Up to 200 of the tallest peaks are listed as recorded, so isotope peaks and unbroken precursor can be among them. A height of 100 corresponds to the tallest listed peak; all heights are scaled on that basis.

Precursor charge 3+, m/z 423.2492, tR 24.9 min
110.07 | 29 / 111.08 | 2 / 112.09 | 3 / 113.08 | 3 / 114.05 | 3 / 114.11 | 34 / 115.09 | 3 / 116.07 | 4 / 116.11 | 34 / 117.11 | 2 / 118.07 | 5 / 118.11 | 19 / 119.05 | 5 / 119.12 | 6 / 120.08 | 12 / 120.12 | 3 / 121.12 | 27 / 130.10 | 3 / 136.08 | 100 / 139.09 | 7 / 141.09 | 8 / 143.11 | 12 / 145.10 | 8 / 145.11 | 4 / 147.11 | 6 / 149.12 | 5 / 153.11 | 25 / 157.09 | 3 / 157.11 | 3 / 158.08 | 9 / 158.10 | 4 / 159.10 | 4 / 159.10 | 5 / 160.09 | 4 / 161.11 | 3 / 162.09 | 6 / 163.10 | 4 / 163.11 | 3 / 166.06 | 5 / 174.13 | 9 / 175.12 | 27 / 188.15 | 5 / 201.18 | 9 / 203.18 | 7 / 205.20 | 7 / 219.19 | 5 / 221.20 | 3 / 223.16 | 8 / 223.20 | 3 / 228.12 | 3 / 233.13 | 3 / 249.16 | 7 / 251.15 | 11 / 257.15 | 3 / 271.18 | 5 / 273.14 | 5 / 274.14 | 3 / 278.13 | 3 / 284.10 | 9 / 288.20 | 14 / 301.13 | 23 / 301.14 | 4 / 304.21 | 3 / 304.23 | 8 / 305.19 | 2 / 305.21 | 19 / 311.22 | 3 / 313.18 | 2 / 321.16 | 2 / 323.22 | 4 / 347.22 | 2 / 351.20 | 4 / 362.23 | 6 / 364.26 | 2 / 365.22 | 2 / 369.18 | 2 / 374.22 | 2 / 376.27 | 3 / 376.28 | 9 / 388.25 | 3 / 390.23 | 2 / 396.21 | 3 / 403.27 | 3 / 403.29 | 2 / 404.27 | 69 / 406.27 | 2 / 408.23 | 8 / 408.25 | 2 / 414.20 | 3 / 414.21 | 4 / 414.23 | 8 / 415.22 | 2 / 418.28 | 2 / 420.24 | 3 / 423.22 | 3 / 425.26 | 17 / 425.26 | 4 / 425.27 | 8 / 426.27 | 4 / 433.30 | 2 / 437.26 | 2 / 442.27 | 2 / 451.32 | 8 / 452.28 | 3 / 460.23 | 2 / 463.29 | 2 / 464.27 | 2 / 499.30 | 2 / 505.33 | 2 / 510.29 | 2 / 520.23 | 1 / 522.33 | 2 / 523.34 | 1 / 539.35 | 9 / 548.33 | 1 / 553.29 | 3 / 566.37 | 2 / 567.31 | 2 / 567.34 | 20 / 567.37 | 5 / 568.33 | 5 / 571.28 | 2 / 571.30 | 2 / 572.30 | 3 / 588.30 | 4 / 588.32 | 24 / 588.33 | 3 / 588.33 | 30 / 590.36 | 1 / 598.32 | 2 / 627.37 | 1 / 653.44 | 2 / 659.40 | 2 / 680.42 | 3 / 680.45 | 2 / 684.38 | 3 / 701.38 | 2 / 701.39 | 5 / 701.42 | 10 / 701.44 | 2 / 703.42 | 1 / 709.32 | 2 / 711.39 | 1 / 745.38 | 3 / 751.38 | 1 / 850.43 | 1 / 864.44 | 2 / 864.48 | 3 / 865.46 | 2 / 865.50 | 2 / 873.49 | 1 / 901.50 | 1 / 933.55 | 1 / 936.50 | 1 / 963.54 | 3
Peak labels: y1 = 175.12, y2 = 288.20, y3 = 425.26, y4 = 588.33, y5 = 701.42, y6 = 864.48, b1 = 404.27, b2 = 567.34, b3 = 680.42, y1-H2O = 157.11, y3-NH3 = 408.23, y4-NH3 = 571.30, y5-NH3 = 684.38, a1 = 376.28, a2 = 539.35, internal-IYH = 414.21, H immonium = 110.07, R-NH3 immonium = 112.09, Y immonium = 136.08, cleaved tag = 305.21, reporter = 114.11, reporter = 116.11, reporter = 117.11, reporter = 118.11, reporter = 119.12, reporter = 120.12, reporter = 121.12, H immonium isotope = 111.08, internal-IYH isotope = 415.22
Proposed sequence: (+304.21)-VYIYHLR
P(correct): 98%
Competing matches: n/a
Modified residues: an iTRAQ 8-plex tag on the N-terminus; Precursor mass error: -10.5 ppm; Matched intensity: 46%; Bond coverage: 6 of 6; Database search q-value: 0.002; Organism: Felis catus

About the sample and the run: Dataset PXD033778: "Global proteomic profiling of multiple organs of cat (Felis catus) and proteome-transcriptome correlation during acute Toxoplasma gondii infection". The sample was sourced from Felis catus. Sample conditions: time: 7 days post-infection. Digestion protease: trypsin. Spectra were acquired on TripleTOF 5600.